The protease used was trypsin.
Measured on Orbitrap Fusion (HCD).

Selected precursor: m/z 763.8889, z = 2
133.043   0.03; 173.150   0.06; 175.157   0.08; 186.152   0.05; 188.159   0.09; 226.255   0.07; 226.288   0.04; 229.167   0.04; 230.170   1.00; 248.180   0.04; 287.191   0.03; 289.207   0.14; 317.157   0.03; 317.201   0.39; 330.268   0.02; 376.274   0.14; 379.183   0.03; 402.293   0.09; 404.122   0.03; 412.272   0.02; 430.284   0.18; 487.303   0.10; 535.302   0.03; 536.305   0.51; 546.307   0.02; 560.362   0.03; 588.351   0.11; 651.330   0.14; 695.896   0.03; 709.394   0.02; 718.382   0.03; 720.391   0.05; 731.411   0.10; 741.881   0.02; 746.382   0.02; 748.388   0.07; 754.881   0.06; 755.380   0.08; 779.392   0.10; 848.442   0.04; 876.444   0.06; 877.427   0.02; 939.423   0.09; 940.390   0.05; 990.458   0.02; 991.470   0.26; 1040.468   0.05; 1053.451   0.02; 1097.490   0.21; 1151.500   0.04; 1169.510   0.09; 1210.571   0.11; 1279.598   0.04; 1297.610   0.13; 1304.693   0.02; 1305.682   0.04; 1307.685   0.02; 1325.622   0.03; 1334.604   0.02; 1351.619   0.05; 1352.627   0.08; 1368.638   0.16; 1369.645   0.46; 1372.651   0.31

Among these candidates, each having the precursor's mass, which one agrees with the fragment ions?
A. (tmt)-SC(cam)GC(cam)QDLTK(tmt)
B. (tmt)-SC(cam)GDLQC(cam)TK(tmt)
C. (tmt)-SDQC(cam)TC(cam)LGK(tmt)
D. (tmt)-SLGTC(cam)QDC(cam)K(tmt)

(tmt)-SLGTC(cam)QDC(cam)K(tmt), labeled D. b and y ions matched in the spectrum: 4 for A, 4 for B, 4 for C and 16 for D.

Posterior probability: 0.99
Explained peaks:
376.274	y1
536.305	y2
651.330	y3
779.392	y4
939.423	y5
1040.468	y6
1097.490	y7
1210.571	y8
317.201	b1
430.284	b2
487.303	b3
588.351	b4
748.388	b5
876.444	b6
991.470	b7
1151.500	b8
412.272	b2-H2O
289.207	a1
402.293	a2
560.362	a4
720.391	a5
848.442	a6
754.881	parent-H2O++
755.380	parent-NH3++
404.122	internal C(cam)QD
133.043	imm(C(cam))
230.170	intact tag